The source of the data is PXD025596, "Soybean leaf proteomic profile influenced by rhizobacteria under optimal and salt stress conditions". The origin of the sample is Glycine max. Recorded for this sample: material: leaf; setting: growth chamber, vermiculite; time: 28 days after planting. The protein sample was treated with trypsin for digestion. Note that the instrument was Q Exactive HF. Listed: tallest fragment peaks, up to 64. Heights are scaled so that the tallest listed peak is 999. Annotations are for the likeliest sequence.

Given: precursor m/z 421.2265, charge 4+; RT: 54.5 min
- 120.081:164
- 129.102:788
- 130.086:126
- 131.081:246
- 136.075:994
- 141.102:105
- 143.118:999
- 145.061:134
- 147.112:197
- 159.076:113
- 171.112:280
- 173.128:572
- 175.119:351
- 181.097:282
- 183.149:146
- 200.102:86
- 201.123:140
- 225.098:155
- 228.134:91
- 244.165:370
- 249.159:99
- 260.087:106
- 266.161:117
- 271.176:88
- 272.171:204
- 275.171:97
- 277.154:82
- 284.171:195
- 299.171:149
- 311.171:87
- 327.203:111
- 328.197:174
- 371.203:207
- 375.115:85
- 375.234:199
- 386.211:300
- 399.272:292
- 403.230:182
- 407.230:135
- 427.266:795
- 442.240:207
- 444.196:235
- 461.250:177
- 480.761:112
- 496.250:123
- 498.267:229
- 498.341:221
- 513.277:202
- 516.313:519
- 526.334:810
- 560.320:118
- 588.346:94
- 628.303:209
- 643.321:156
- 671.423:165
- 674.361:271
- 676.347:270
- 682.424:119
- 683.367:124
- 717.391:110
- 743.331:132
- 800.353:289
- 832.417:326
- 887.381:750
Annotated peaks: 147.112 y1 | 284.171 y2 | 371.203 y3 | 442.240 y4 | 513.277 y5 | 628.303 y6 | 743.331 y7 | 800.353 y8 | 887.381 y9 | 444.196 y9(2+) | 328.197 b4 | 427.266 b5 | 526.334 b6 | 682.424 b8 | 129.102 y1-H2O | 130.086 y1-NH3 | 266.161 y2-H2O | 496.250 y5-NH3 | 120.081 b3-H2O(2+) | 311.171 b4-NH3 | 399.272 a5 | 498.341 a6 | 200.102 internal AGA | 228.134 internal GAV | 260.087 internal SGD | 299.171 internal AGAV | 327.203 internal GAVV | 375.115 internal SGDD
Possible sequences:
#1 KAGAVVVGISGDDAASHK: near certain, 99%
Chemical formula: C71H120N22O25; Precursor error: -1.5 ppm; Backbone bonds with an ion: 13 of 17; Neutral mass: 1680.877 Da